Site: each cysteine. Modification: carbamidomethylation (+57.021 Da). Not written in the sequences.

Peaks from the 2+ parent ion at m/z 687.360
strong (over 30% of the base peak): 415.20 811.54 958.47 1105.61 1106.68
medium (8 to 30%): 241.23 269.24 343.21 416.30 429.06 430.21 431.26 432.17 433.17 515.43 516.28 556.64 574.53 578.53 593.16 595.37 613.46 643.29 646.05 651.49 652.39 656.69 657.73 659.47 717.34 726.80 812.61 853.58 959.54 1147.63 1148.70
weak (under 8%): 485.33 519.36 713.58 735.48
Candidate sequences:
1. (+42.01)-LIFFYEWSVK: 0.75
2. anything else: 0.25
Measured neutral mass: 1372.705 Da
Identified fragments: [(241.23, "a2+"), (269.24, "b2+"), (416.30, "b3+"), (519.36, "y4+"), (811.54, "y6+"), (812.61, "y6+ 13C"), (958.47, "y7+"), (959.54, "y7+ 13C"), (1105.61, "y8+"), (1106.68, "y8+ 13C")]

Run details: Sample from Homo sapiens. Experimental condition: strain: MDA-MB-231; material: cells; extract: avidin pulldown of biotinylated proteins. Digestion enzyme: trypsin. MS instrument: LTQ Orbitrap Velos. The fragment scans are low resolution (about ±0.5 m/z).